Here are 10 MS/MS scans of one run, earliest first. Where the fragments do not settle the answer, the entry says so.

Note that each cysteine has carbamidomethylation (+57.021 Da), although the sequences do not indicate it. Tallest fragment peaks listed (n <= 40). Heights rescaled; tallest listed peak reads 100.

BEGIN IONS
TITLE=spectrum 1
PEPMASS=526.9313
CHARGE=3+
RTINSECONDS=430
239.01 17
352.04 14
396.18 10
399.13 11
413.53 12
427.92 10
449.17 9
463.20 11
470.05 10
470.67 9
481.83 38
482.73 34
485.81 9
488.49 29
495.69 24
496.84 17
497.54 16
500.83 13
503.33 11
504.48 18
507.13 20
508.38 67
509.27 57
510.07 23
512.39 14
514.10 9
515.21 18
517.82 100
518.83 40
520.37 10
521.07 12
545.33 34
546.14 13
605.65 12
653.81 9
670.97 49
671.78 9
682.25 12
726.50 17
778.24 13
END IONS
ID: THIQECKHPSVSR - 90%
Formula: C65H107N23O21S
Matched intensity: 31%
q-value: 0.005
Neutral mass: 1577.772 Da
Stretches of unproven order: T1-H2, Q4-E5, C6-K7, P9-R13
Fragment ions:
239.01,b2
352.04,b3
449.17,b7^2+
485.81,y8^2+
517.82,b8^2+
521.07,precursor-H2O^3+
545.33,y5
546.14,y5 isotope
670.97,y11^2+
682.25,y6

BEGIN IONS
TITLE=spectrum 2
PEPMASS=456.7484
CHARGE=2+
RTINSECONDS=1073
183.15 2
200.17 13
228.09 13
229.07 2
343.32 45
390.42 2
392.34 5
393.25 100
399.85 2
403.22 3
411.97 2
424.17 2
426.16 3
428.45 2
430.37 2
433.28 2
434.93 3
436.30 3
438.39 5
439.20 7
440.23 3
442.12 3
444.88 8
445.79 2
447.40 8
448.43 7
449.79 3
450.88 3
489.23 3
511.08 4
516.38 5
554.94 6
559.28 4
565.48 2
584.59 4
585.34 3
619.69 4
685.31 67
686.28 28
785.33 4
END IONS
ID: GAVTSGPAPR - 45%; other - 55%
Neutral mass: 911.482 Da
Fragment ions:
200.17,a3
228.09,b3
343.32,y3 or y7^2+
440.23,y4
447.40,precursor-H2O^2+
685.31,y7
686.28,y7 isotope

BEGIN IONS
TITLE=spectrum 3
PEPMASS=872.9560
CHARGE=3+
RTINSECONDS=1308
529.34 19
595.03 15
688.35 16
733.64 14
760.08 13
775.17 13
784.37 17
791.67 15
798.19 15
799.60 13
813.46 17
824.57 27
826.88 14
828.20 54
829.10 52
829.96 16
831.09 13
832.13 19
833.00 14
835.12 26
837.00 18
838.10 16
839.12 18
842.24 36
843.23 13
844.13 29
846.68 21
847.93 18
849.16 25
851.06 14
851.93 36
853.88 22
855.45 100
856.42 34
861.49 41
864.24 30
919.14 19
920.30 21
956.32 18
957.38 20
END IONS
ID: GCGGGCGGDSGCCGSSSTGCCCFPR - 60%; other - 40%
Neutral mass: 2615.846 Da
Fragment ions:
688.35,y12^2+
920.30,y16^2+
956.32,y7

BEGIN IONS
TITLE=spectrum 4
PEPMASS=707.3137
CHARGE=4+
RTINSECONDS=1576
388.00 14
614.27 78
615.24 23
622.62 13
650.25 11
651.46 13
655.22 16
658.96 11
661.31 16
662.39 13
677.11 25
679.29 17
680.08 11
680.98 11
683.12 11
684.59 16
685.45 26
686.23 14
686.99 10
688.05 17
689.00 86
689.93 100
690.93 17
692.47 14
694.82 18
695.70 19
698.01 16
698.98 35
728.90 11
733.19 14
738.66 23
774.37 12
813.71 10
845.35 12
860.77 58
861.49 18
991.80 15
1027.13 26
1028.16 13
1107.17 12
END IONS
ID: CSGTELSLAHCRHDEEVACPEGGVR - 90%
Formula: C112H180N38O42S3
Matched intensity: 29%
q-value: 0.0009
Neutral mass: 2825.226 Da
Stretches of unproven order: C1-S2, G3-V17, P20-R25
Fragment ions:
614.27,y6
615.24,y6 isotope
738.66,b19^3+
774.37,y7
845.35,y8
860.77,y23^3+
991.80,b17^2+
1027.13,b18^2+
1107.17,b19^2+

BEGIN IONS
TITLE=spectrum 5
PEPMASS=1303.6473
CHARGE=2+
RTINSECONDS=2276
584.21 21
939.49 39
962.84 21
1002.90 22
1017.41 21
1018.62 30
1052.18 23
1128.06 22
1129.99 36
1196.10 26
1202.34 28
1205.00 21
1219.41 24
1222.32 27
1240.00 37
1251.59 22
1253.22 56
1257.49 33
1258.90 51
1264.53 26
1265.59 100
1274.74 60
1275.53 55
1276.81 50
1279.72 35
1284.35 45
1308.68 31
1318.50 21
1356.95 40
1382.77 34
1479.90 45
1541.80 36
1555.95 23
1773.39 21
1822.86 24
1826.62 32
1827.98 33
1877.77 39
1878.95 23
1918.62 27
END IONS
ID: VVGNPFDSRTEQGPQVDETQFKK - 90%
Formula: C113H176N32O39
Matched intensity: 19%
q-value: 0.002
Neutral mass: 2605.280 Da
Stretches of unproven order: G3-D7, S8-E11, P14-D17, E18-K23
Fragment ions:
939.49,y16^2+
1202.34,b11
1205.00,y21^2+
1219.41,y10
1276.81,y11
1826.62,b17
1877.77,y16
1878.95,y16 isotope

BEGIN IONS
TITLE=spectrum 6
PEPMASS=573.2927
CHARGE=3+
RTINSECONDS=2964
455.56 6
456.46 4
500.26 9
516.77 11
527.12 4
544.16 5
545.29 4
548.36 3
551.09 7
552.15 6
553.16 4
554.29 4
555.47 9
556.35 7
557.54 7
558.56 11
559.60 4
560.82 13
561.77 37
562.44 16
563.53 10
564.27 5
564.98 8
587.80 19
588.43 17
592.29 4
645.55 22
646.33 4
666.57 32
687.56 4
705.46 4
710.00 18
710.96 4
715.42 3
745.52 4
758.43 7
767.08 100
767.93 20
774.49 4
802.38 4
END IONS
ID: SPDSSNVASSTVGTALPK - 90%
Formula: C71H120N20O29
Matched intensity: 40%
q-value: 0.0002
Neutral mass: 1716.856 Da
Stretches of unproven order: S1-P2, S5-N6, S9-K18
Fragment ions:
516.77,y11^2+
588.43,b6
666.57,y14^2+
710.00,y15^2+
758.43,b8
767.08,y16^2+

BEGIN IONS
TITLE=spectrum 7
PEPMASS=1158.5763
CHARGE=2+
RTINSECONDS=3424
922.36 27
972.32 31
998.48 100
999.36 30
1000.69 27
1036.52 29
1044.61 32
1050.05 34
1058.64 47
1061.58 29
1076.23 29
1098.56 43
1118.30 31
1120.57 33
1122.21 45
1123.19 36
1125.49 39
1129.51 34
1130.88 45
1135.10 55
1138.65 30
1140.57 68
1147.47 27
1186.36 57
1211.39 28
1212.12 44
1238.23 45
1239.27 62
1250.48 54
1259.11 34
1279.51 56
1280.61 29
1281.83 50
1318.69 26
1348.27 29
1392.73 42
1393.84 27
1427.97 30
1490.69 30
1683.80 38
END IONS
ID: AEAETMYQIKYEELQTLAGK - 90%
Formula: C102H162N24O35S
Matched intensity: 17%
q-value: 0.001
Neutral mass: 2315.138 Da
Stretches of unproven order: A1-E2, A3-M6, Y7-Q8, K10-K20
Fragment ions:
1058.64,y18^2+
1147.47,b10-H2O
1279.51,y11
1280.61,y11 isotope
1392.73,y12
1393.84,y12 isotope
1683.80,y14

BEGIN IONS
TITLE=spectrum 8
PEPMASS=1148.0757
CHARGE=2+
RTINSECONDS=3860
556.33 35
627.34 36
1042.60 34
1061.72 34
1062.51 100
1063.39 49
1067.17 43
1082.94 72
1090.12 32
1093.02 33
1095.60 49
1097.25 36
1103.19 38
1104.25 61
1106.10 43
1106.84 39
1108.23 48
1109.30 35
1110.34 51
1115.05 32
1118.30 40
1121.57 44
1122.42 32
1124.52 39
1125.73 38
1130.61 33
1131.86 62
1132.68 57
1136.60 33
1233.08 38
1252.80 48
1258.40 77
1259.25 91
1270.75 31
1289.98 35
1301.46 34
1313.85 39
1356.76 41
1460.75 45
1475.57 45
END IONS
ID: WALDNGYSPVTSYTIAPVANR - 60%; other - 40%
Neutral mass: 2294.137 Da
Fragment ions:
556.33,y5
627.34,y6
1475.57,y14

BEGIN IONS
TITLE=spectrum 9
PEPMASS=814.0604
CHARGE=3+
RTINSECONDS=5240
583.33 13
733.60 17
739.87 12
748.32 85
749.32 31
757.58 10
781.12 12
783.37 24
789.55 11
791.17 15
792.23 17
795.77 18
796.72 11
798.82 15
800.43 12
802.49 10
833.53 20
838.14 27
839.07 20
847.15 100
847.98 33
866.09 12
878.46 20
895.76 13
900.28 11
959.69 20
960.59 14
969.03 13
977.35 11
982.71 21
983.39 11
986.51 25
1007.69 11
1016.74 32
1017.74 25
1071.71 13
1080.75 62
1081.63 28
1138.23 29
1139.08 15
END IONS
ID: GAFSNPETLDLYRDIPELQDF - 90%
Formula: C110H162N26O37
Matched intensity: 44%
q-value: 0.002
Neutral mass: 2439.159 Da
Stretches of unproven order: G1-N5, P6-I15, E17-L18
Fragment ions:
748.32,y6
749.32,y6 isotope
847.15,b15^2+
895.76,b16^2+
982.71,y16^2+
1007.69,b18-H2O^2+
1016.74,b18^2+
1071.71,b19-H2O^2+
1080.75,b19^2+
1138.23,b20^2+

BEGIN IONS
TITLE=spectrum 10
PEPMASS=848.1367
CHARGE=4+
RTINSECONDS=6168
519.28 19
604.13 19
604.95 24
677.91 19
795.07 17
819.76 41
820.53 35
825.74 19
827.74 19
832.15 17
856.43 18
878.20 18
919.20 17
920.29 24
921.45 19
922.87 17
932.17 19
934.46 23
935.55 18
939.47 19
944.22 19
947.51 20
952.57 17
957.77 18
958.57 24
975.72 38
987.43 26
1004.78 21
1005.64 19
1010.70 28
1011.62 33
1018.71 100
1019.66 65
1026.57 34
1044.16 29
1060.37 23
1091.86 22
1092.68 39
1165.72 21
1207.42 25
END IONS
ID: LCGGDDDAAGQFFPEAAQVAYQMWELSAVSR - 60%; other - 40%
Neutral mass: 3388.518 Da
Fragment ions:
519.28,y5
932.17,b10
947.51,y8
975.72,b19^2+
1018.71,y18^2+
1060.37,b11
1092.68,b21^2+
1165.72,y20^2+
1207.42,b12

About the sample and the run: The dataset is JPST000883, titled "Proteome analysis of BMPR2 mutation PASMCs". Source species: Mus musculus. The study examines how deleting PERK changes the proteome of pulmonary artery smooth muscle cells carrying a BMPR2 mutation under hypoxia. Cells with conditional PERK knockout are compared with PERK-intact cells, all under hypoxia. Sample details: material: pulmonary artery smooth muscle cells; treatment: hypoxia. Proteins were digested with trypsin. Instrument used: Orbitrap Fusion ETD. MS2 resolution: low (0.5 m/z tolerance).